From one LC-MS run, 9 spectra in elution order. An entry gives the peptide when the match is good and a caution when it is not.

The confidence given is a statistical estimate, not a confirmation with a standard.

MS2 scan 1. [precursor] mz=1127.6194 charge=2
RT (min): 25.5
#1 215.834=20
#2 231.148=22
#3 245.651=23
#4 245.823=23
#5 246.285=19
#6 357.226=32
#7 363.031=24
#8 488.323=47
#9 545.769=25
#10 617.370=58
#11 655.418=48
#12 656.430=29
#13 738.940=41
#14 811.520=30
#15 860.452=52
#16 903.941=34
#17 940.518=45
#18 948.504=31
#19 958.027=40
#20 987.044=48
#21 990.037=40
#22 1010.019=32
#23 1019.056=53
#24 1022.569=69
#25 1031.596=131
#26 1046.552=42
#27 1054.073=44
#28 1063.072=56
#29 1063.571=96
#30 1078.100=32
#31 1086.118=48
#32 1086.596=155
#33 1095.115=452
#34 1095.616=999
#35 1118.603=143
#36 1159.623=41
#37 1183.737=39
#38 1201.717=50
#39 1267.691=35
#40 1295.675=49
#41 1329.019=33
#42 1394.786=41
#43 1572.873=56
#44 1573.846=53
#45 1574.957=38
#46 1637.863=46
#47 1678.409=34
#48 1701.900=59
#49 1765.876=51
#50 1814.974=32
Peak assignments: y7 655.418, y8 811.520, y10 1095.616, y19++ 1063.072, b4 488.323, b5 617.370, b7 860.452, b11 1295.675, b19++ 1054.073, y12-CH4SO 1201.717, y15-CH4SO 1572.873, b3-H2O 357.226, b16-NH3++ 903.941, b18-NH3++ 1010.019, a11 1267.691, p-CH4SO++ 1095.115, p-NH3++ 1118.603, y19++ isotope 1063.571
Hits:
* KFVIENEQGLHM[+15.9949]RPAGVLAK picked at isotope +1 | likely
* KFVIENEQ[+0.9840]GLHM[+15.9949]RPAGVLAK | long shot
The extra dalton could be deamidation or an isotope peak.
Measured neutral mass: 2253.224 Da (M+1 peak)

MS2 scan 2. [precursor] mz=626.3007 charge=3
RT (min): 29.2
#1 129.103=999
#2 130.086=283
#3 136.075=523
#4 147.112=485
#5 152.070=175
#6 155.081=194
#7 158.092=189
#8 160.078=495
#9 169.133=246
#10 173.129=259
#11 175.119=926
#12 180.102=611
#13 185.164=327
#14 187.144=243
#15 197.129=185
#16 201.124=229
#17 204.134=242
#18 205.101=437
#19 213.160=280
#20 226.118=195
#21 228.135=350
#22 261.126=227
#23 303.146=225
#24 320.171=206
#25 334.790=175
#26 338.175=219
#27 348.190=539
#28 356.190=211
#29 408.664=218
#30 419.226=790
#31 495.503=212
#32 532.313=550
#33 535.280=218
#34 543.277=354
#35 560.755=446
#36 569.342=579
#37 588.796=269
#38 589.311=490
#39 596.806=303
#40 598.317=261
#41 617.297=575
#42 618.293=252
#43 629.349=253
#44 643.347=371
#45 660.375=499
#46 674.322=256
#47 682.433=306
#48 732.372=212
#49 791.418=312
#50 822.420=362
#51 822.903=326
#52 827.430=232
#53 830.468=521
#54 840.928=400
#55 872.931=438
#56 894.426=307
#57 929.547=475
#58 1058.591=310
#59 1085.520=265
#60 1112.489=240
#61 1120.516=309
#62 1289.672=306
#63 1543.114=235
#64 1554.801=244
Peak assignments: y1 147.112, y2 204.134, y4 348.190, y5 419.226, y6 532.313, y7 660.375, y9 830.468, y10 929.547, y11 1058.591, y12++ 598.317, y16++ 822.420, y17++ 872.931, y1-H2O 129.103, y1-NH3 130.086, y7-NH3 643.347, y12-H2O++ 589.311, a2 205.101
Hits:
* MTM[+15.9949]ETAHEVAVQIAGSGK picked at isotope +1 | very likely
Molecular formula: C77H130N22O28S2
Calculated mass: 1874.8866 Da
Bond coverage: 12 of 17
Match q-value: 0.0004
Measured neutral mass: 1875.880 Da (M+1 peak)
Residues the ladder does not order: M3-A6, A10-V11, G15-S16

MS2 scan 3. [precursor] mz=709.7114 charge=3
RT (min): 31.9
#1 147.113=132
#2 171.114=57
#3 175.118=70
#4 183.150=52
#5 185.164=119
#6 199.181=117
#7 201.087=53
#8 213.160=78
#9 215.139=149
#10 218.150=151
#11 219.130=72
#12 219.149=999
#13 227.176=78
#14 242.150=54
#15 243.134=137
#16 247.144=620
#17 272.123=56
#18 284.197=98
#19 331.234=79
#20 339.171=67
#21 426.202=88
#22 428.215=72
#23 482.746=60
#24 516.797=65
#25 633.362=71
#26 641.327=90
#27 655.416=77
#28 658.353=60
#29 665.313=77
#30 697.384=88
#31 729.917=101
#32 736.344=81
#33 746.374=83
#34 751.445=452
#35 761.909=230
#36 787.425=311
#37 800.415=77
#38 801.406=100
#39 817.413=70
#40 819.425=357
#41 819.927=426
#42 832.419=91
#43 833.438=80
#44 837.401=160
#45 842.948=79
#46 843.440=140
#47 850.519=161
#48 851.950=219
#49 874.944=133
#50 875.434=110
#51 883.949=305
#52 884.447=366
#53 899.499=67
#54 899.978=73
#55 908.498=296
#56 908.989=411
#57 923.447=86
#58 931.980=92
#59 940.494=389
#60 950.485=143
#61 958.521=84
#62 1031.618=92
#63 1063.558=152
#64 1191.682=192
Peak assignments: y1 147.113, y7 665.313, y8 736.344, y9 837.401, y10 950.485, b7++ 426.202, b8++ 482.746, b9 1063.558
Hits:
* KNHVENEIVILTATSGDTGK picked at isotope +1 | very likely
Molecular formula: C90H152N26O33
Calculated mass: 2125.1015 Da
Bond coverage: 8 of 19
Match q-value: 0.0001
Measured neutral mass: 2126.112 Da (M+1 peak)
Residues the ladder does not order: K1-E7, T14-G19

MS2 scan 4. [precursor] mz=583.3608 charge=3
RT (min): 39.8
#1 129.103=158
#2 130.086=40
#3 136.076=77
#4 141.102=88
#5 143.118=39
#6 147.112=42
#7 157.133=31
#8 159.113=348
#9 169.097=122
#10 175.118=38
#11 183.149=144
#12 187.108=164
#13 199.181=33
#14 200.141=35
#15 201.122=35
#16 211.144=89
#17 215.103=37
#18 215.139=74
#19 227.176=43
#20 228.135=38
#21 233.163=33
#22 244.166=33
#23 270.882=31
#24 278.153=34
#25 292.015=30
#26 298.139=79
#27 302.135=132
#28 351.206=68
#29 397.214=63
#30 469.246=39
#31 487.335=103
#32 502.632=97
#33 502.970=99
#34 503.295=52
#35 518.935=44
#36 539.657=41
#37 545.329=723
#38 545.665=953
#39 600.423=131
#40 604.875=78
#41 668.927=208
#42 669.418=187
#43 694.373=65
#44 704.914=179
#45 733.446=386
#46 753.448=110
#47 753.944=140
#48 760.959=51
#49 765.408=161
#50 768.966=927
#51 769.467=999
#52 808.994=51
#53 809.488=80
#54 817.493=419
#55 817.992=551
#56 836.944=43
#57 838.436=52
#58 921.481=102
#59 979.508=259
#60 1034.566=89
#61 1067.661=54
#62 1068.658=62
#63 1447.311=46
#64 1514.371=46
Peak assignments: y1 147.112, y4 487.335, y5 600.423, y10 1067.661, y12++ 668.927, y13++ 733.446, y14++ 768.966, y15++ 817.493, y15+++ 545.329, b2 211.144, b10 1034.566, y1-H2O 129.103, y1-NH3 130.086, y3-NH3++ 200.141, a2 183.149, int(PAE) 298.139, y15+++ isotope 545.665, y14++ isotope 769.467, y15++ isotope 817.992, y10 isotope 1068.658
Hits:
* LPAELRPEAGLLALRK picked at isotope +1 | near certain
Molecular formula: C79H139N23O21
Calculated mass: 1746.0516 Da
Bond coverage: 9 of 15
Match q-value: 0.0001
Measured neutral mass: 1747.061 Da (M+1 peak)
Residues the ladder does not order: L5-R6, P7-G10, A13-R15

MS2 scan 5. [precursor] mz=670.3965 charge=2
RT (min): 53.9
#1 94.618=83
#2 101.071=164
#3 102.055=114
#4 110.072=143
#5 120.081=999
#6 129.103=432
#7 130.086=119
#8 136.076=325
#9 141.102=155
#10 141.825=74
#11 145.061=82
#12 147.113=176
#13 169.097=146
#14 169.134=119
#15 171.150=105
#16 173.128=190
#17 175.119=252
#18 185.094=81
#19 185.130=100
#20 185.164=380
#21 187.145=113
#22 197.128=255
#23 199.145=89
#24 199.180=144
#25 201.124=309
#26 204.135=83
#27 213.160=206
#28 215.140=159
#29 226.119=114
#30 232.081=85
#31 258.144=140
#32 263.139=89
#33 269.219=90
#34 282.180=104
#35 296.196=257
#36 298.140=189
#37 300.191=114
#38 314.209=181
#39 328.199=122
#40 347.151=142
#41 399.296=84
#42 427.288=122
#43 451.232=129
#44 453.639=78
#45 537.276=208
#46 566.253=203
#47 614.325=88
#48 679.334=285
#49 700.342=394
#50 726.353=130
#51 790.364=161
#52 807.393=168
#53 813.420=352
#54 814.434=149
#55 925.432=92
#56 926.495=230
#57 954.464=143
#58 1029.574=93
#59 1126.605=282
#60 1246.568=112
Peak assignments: y1 175.119, y5 537.276, y6 700.342, y7 813.420, y8 926.495, y10 1126.605, b2 213.160, b3 300.191, b3-H2O 282.180, a2 185.164, int(SIL-H2O) 296.196, int(SIL) 314.209, int(SILL) 427.288, imm. F 120.081, imm. Y 136.076
Hits:
* LVSILLYGSFAR picked at isotope +1 | near certain
Molecular formula: C64H103N15O16
Calculated mass: 1337.7707 Da
Bond coverage: 7 of 11
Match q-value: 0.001
Measured neutral mass: 1338.778 Da (M+1 peak)
Residues the ladder does not order: L1-V2, G8-A11

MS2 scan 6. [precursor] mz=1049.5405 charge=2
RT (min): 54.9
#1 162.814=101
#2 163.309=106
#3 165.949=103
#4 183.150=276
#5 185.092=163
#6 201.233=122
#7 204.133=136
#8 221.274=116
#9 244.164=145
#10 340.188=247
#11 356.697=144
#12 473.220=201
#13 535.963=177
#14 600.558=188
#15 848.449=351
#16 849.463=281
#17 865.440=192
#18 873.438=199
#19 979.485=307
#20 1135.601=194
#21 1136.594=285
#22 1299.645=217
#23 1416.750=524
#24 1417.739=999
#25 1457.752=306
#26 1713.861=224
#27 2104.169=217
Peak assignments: y2 204.133, y8 848.449, y9 979.485, y11 1135.601
Hits:
* LGLTGAQGTYGVMPDLATFGK picked at isotope +1 | toss-up
Measured neutral mass: 2097.066 Da (M+1 peak)

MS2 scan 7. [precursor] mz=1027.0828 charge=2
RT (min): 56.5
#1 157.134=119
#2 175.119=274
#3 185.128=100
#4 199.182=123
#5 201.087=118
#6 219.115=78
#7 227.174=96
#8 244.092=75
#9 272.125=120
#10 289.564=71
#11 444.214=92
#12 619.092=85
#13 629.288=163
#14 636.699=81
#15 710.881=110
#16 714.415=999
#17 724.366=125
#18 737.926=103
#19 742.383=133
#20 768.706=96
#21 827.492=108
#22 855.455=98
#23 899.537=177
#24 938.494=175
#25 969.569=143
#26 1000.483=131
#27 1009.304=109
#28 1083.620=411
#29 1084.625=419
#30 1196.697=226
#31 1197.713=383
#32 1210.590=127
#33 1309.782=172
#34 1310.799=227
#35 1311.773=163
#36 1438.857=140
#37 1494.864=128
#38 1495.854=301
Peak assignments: y1 175.119, y6 714.415, y7 827.492, y9 969.569, y10 1083.620, y11 1196.697, y12 1309.782, y15 1494.864, b2 227.174, b10 855.455, b9-H2O 724.366, a2 199.182, int(AL-CO) 157.134, int(AL) 185.128, int(GGE) 244.092, y10 isotope 1084.625
Hits:
* ILSGGEGGALINAAIPLTIDR picked at isotope +2 | very likely
Molecular formula: C90H155N25O29
Calculated mass: 2050.1423 Da
Bond coverage: 9 of 20
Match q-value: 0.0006
Measured neutral mass: 2052.151 Da (M+2 peak)
Residues the ladder does not order: S3-E6, G7-A9, P16-D20

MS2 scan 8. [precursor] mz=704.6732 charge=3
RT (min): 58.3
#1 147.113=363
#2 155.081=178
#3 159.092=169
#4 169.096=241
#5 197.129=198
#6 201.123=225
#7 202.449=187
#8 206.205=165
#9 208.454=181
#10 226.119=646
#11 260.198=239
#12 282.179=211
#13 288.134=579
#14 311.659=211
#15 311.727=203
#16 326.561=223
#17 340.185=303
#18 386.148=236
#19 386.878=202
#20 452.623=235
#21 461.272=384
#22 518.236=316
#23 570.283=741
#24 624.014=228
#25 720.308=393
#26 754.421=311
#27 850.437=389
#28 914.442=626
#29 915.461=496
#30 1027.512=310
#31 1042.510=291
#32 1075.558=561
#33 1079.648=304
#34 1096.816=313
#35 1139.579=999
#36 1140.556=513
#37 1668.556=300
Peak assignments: y1 147.113, y2 260.198, y6 754.421, y7 914.442, y8 1042.510, y9 1139.579, y9++ 570.283, b2 288.134, y9-CH4SO 1075.558, b4-H2O 518.236, int(PQC[+57.0215]) 386.148, imm. W 159.092
Hits:
* TWTFSYSVPQC[+57.0215]SFLM[+15.9949]IK picked at isotope +1 | very likely
Molecular formula: C98H143N21O27S2
Calculated mass: 2109.9904 Da
Bond coverage: 7 of 16
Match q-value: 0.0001
Measured neutral mass: 2110.998 Da (M+1 peak)
Residues the ladder does not order: T1-W2, T3-V8, S12-M15

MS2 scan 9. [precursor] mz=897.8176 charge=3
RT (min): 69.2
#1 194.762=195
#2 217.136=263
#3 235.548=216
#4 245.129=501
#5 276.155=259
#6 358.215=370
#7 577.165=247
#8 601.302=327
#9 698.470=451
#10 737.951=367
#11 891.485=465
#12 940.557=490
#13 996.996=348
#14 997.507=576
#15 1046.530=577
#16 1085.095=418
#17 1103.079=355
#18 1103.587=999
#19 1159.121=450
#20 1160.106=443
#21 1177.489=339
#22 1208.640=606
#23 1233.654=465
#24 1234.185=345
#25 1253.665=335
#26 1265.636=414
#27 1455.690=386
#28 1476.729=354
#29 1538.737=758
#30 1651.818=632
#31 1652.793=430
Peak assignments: y2 276.155, y10 1265.636, y13 1538.737, y14 1651.818, y19++ 996.996, y20++ 1046.530, y21++ 1103.079, b6 698.470, b10 940.557, b21++ 1085.095, p-H2O+++ 891.485, int(PFI) 358.215, y21++ isotope 1103.587
Hits:
* KPFILVGGGAVLSDASEELREFVEK picked at isotope +1 | long shot
Measured neutral mass: 2690.431 Da (M+1 peak)

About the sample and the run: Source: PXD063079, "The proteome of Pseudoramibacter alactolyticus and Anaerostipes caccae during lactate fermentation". The study's record names Anaerostipes caccae and Pseudoramibacter alactolyticus. Recorded for this sample: material: cells; time: mid-exponential phase. Proteins were digested with trypsin. Instrument: Q Exactive; fragmentation: HCD.